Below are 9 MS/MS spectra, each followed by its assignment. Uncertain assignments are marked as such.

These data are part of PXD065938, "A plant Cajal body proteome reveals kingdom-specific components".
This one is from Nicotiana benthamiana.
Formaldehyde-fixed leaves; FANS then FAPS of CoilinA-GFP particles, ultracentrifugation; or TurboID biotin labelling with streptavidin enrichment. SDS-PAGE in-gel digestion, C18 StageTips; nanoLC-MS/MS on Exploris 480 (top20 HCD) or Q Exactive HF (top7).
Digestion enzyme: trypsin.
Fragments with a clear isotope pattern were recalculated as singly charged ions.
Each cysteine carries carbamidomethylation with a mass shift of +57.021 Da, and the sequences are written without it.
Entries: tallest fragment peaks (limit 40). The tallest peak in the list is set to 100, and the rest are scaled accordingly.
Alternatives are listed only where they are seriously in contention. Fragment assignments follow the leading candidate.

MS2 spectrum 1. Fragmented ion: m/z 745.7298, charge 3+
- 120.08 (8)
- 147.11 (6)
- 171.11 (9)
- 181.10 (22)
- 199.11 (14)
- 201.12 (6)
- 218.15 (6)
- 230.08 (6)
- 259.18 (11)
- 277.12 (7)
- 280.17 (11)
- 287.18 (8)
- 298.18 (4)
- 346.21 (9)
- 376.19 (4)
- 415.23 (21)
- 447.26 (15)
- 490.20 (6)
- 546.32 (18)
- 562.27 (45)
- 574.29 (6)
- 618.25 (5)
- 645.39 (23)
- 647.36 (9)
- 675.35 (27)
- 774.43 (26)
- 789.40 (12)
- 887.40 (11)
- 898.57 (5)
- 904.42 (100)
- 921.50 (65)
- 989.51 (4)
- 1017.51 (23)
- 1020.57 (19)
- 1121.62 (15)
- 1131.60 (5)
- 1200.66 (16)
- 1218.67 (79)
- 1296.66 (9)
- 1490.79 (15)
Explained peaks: 120.08: imm F; 147.11: y1; 171.11: internal PT-CO; 181.10: internal PT-H2O; 199.11: internal PT; 201.12: y2-NH3; 218.15: y2; 230.08: internal ND; 259.18: a2; 277.12: internal FE; 280.17: internal PTV-H2O; 287.18: b2; 298.18: internal PTV; 346.21: y4; 376.19: internal VFE; 415.23: b3; 447.26: y5; 490.20: internal M[Oxidation]IND; 546.32: y6; 562.27: b4; 574.29: internal PTVFE; 645.39: y7; 647.36: a5; 675.35: b5; 774.43: y8; 789.40: b6; 887.40: b7-NH3; 904.42: b7; 921.50: y9; 989.51: a8; 1017.51: b8; 1020.57: y10; 1121.62: y11; 1200.66: y12-H2O; 1218.67: y12; 1296.66: b11-H2O
Ranking:
1. [Delta:H(2)C(2)]-LFQM[Oxidation]INDLPTVFEVVTGAAK [strong, 90%]
Explained intensity: 96% | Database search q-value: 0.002

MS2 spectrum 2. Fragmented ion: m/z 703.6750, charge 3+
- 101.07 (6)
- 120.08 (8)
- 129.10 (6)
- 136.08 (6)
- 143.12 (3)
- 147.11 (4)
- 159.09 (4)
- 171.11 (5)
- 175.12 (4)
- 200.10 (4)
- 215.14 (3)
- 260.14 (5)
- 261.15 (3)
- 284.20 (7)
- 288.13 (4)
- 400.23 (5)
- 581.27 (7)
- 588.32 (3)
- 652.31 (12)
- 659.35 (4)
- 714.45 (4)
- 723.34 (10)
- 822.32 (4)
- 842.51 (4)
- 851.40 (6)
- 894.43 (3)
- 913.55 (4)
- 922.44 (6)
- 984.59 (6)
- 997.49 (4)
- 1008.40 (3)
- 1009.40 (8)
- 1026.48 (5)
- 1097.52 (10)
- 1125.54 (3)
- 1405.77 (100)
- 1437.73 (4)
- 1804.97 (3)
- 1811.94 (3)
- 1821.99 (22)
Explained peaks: 101.07: imm Q; 175.12: y1; 581.27: y5; 652.31: y6; 659.35: y7-CH4SO; 723.34: y7; 851.40: y8; 922.44: y9; 997.49: y21++; 1026.48: b12-H2O; 1097.52: b13-H2O
Ranking:
1. GGSNAATIEAATAAAQAATASM[Oxidation]R as its M+1 isotope [strong, 90%]
Explained intensity: 23% | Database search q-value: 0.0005

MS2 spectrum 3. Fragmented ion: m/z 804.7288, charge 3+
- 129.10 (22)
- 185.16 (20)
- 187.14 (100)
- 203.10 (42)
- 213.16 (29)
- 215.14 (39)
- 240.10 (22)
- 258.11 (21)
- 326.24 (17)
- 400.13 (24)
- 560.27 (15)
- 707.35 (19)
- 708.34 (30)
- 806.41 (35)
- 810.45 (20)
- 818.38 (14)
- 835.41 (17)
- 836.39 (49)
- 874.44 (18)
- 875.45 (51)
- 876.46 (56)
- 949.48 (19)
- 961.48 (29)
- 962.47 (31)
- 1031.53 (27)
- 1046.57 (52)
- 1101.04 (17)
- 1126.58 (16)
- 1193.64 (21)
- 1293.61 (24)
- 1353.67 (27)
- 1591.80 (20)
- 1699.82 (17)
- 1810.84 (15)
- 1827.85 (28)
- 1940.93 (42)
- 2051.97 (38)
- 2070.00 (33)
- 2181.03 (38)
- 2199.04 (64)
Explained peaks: 187.14: a2; 215.14: b2; 560.27: y4; 707.35: y5; 818.38: y6-H2O; 836.39: y6; 949.48: y7; 962.47: y15-NH3++; 1293.61: y10; 1810.84: y14-NH3; 1827.85: y14; 1940.93: y15; 2051.97: y16-NH3; 2181.03: y17-NH3
Ranking:
1. TLEQLENYKNETIQ[Deamidated]FEQQR [moderate, 80%]
2. TLEQLENYKN[Deamidated]ETIQFEQQR [very weak, 5%]
The doubt is over which residue is modified.

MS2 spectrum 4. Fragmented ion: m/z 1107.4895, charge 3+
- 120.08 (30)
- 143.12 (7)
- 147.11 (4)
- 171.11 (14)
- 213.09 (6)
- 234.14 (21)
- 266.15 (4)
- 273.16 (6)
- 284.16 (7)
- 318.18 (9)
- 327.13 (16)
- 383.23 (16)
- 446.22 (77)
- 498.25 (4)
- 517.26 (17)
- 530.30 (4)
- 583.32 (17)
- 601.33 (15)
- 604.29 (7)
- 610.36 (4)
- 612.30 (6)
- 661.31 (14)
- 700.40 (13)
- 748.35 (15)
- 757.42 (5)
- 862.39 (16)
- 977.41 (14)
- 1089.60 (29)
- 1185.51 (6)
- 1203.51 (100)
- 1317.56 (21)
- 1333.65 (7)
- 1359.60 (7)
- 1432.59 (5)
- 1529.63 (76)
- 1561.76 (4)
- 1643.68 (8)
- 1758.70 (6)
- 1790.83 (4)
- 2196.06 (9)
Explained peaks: 120.08: imm F; 143.12: a2; 147.11: y1; 171.11: b2; 213.09: internal PD; 234.14: y2; 266.15: internal PSV-H2O; 284.16: internal PSV; 318.18: b3; 327.13: internal DNP; 383.23: internal PSVV; 446.22: y4; 517.26: y5; 583.32: b6-H2O; 601.33: b6; 604.29: y6; 661.31: y7; 700.40: b7; 748.35: y8; 757.42: b8; 862.39: y9; 977.41: y10; 1185.51: y12-H2O; 1203.51: y12; 1317.56: y13; 1333.65: b13; 1432.59: y14; 1529.63: y15; 1561.76: b15; 1643.68: y16; 1758.70: y17; 1790.83: b17
Ranking:
1. AVFPSVVGSVDQM[Oxidation]EVDNPDNPEDNSGSAPDSK as its M+1 isotope [very strong, 99%]
Explained intensity: 89% | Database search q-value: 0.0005 | Protein match: Actin-related protein 4 (LOC107818079, A0AC58RR77) | Position in protein: 31-62

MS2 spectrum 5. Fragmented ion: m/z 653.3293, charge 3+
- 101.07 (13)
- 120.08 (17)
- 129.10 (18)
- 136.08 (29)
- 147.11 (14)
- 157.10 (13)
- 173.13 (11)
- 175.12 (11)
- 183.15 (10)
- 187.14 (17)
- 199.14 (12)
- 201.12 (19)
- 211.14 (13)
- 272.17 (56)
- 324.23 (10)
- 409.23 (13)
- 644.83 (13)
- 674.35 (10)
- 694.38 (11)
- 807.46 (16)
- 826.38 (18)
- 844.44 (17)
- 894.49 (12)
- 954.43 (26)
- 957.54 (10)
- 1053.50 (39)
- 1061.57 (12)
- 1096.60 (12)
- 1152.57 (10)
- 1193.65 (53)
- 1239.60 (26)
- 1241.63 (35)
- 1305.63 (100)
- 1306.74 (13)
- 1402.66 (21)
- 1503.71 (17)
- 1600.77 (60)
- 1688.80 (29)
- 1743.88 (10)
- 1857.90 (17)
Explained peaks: 101.07: imm Q; 129.10: a2; 136.08: imm Y; 157.10: b2; 173.13: internal IS-CO; 175.12: y1; 199.14: internal VV; 201.12: internal IS; 272.17: y2; 409.23: y3; 826.38: y6; 954.43: y7; 1053.50: y8; 1152.57: y9; 1239.60: y10; 1402.66: y11; 1503.71: y12; 1600.77: y13; 1857.90: y16
Ranking:
1. VGISPTYSVVQCAWHPR as its M+1 isotope [very strong, 99%]
Explained intensity: 50% | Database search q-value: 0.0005

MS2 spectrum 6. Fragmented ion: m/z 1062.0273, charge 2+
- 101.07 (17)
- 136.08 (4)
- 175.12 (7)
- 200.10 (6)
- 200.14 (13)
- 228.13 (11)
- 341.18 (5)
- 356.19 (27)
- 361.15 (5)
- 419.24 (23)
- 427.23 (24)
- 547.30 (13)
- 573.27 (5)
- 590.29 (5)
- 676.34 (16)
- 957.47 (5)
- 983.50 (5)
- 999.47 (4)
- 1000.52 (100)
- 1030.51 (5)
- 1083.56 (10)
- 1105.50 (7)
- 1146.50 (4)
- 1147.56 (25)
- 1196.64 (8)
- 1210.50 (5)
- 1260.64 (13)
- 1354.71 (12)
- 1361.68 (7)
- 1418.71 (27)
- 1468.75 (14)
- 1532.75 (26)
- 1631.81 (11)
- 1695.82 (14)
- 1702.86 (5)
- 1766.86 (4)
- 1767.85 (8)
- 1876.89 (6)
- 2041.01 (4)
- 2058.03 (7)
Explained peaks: 101.07: imm Q; 136.08: imm Y; 175.12: y1; 200.10: internal QA; 200.14: a2; 228.13: b2; 356.19: b3; 419.24: y3; 427.23: b4; 547.30: y4; 573.27: b5-NH3; 590.29: b5; 676.34: y5; 957.47: b9-H2O; 983.50: y8-NH3; 1000.52: y8; 1083.56: y9-CH4SO; 1105.50: b10-NH3; 1147.56: y9; 1196.64: y10-CH4SO; 1260.64: y10; 1354.71: y12-CH4SO; 1361.68: y11; 1418.71: y12; 1468.75: y13-CH4SO; 1532.75: y13; 1631.81: y14-CH4SO; 1695.82: y14; 1702.86: y15-CH4SO; 1766.86: y15; 1767.85: y15 M+1; 1876.89: y16-H2O
Ranking:
1. NLQAYNGTLM[Oxidation]PNIEQPFR as its M+1 isotope [very strong, 99%]
Explained intensity: 92% | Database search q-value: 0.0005

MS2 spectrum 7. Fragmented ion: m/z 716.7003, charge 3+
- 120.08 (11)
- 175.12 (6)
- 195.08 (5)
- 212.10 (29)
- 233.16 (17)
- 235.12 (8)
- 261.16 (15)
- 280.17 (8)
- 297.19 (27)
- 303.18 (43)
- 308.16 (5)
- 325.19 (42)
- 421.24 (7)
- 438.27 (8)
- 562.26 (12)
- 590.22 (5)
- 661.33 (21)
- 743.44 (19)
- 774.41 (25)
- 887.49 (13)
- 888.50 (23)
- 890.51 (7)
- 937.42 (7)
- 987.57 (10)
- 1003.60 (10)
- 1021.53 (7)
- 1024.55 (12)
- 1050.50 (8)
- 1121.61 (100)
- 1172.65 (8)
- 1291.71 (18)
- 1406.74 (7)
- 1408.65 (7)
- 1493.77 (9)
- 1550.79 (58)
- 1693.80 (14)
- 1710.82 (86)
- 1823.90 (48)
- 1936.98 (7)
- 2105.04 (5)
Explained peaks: 175.12: y1; 195.08: b2-NH3; 212.10: b2; 235.12: internal PH; 297.19: a3; 303.18: y2; 308.16: b3-NH3; 325.19: b3; 421.24: b4-NH3; 438.27: b4; 661.33: y6; 774.41: y7; 887.49: y8; 1024.55: y9; 1121.61: y10; 1291.71: y12; 1406.74: y13; 1493.77: y14; 1550.79: y15; 1693.80: y16-NH3; 1710.82: y16; 1823.90: y17; 1936.98: y18
Ranking:
1. [Delta:H(2)C(2)]-QGLLCGSDGLPHLIVSGDQR [strong, 85%]
Explained intensity: 77% | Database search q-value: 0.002

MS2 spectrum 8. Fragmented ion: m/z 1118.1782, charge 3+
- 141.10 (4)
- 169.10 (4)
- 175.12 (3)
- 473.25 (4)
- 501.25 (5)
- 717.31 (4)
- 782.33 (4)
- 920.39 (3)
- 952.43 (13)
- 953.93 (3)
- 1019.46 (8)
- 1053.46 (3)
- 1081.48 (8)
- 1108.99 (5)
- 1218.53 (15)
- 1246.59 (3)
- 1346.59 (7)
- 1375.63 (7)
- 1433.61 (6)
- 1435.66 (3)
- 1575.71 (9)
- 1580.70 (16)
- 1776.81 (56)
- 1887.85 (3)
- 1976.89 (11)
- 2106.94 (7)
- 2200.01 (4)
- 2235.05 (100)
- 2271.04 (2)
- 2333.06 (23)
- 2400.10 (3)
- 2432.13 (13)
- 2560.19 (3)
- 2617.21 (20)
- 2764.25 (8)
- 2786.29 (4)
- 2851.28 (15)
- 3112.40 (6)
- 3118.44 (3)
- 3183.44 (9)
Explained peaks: 141.10: a2; 169.10: b2; 175.12: y1; 473.25: a6; 501.25: b6; 717.31: y13++; 782.33: y6; 920.39: b10; 952.43: y8; 1019.46: b11; 1053.46: y19++; 1081.48: y9; 1108.99: y20-NH3++; 1218.53: y10; 1246.59: b13; 1346.59: y12; 1375.63: b14; 1433.61: y13; 1575.71: b16; 1580.70: y14; 1776.81: y16; 1887.85: y17-H2O; 1976.89: y18; 2271.04: b23; 2333.06: y21; 2400.10: b24; 2432.13: y22; 2560.19: y23; 2617.21: y24; 2764.25: y25; 2851.28: y26; 3112.40: y29; 3183.44: y30
Ranking:
1. APAGGFSM[Oxidation]GQVVQEAEPVFSGAHEGLCLCSSR as its M+1 isotope [very strong, 99%]
Explained intensity: 71% | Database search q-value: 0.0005

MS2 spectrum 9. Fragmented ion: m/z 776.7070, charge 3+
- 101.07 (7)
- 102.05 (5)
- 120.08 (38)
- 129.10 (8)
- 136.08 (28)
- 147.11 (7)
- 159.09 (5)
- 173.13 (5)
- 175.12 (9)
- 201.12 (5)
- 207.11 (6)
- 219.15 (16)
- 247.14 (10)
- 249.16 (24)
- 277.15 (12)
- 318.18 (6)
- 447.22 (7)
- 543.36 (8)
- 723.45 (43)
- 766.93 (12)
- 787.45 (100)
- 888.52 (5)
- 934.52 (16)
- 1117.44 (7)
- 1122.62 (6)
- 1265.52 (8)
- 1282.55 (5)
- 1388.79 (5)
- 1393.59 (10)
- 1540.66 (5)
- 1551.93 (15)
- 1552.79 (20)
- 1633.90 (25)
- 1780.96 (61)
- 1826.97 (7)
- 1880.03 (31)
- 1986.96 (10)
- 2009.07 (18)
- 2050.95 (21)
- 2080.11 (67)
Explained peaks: 101.07: imm Q; 102.05: imm E; 120.08: imm F; 136.08: imm Y; 159.09: imm W; 175.12: y1; 249.16: a2; 277.15: b2; 543.36: y5; 723.45: y7-CH4SO; 787.45: y7; 934.52: y8; 1265.52: b10; 1393.59: b11; 1540.66: b12; 1986.96: y17-CH4SO; 2050.95: y17
Ranking:
1. LYGEWEKDDEQFPM[Oxidation]LLAAR as its M+1 isotope [strong, 90%]
Explained intensity: 50% | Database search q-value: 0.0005